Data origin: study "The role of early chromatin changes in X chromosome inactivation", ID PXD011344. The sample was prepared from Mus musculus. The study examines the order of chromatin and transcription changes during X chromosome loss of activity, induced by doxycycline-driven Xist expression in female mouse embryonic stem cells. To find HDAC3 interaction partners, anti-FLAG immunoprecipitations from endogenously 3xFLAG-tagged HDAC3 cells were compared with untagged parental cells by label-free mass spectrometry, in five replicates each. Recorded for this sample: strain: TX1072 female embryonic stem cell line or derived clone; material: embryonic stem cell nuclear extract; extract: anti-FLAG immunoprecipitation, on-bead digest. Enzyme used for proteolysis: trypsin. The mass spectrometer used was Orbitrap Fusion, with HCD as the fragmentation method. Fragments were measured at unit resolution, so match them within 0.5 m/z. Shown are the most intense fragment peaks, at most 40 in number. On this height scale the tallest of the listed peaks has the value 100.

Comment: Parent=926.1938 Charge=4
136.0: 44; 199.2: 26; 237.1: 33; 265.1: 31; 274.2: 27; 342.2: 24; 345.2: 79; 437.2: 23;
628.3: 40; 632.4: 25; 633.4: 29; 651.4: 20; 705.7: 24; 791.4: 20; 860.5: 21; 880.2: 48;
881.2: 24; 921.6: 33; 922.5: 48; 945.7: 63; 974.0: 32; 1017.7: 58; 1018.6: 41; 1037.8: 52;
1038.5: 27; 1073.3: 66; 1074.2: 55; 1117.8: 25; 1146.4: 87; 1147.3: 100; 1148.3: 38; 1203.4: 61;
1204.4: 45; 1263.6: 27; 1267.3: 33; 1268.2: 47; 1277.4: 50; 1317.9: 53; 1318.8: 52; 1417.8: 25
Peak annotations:
136.0 → imm Y
237.1 → a2
265.1 → b2
345.2 → y3
437.2 → b4
633.4 → b6-18
651.4 → b6
705.7 → y13^2 or b13^2
880.2 → y16^2
1037.8 → y18^2
1073.3 → y19^2
1147.3 → b20^2
1203.4 → y21^2
1263.6 → y12-18
1267.3 → y22^2
1317.9 → y23^2
Call: YTGDTISMAQTQLFAWEAYDKGSEVHLQADPTK
Confidence: 90%
Chemical formula: C164H245N41O55S
Theoretical neutral mass: 3700.7355 Da
Share of listed intensity explained: 44%
Bonds covered: 11 of 32
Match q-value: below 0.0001
Source protein: Pre-mRNA-splicing factor SLU7 (Slu7, Q8BHJ9)
Residues: 317-349
Species: Mus musculus
Residues the ladder does not order: Y1-T2, G3-D4, T5-I6, S7-Q10, L13-F14, W16-E17, A18-D20, K21-D30, P31-K33